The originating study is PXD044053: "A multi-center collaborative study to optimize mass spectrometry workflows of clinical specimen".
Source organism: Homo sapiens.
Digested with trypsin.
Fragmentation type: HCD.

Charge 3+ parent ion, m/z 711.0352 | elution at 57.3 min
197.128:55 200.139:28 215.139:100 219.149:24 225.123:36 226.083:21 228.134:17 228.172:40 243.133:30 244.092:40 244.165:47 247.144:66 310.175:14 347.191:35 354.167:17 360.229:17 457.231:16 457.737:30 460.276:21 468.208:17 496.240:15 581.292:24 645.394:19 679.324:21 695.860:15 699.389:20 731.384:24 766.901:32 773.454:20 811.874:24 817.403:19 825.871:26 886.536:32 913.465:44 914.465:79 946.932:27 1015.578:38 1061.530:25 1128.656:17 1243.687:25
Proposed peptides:
1. ELENLAAM[Oxidation]DLELQK[Carbamidomethyl]IAEK (prob. 90%)
Modifications: oxidation on M8 and carbamidomethylation on K14
Molecular formula: C91H155N23O33S
Calculated mass: 2130.0878 Da
Intensity explained: 52%
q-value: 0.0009
Organism: Homo sapiens
Labelled peaks:
347.19 y3 +AEK
460.28 y4 +I
645.39 y5 +K[Carbamidomethyl]
773.45 y6 +Q
886.54 y7 +L
1015.58 y8 +E
1128.66 y9 +L
1243.69 y10 +D
695.86 y11 2+ +M[Oxidation]
731.38 y12 2+ +A
766.90 y13 2+ +A
243.13 b2 +EL
699.39 y12-CH4SO 2+
225.12 b2-H2O
354.17 b3-H2O
468.21 b4-H2O
581.29 b5-H2O
215.14 a2
200.14 int(NL-CO)
226.08 int(EN-H2O)
228.13 int(NL)
244.09 int(EN)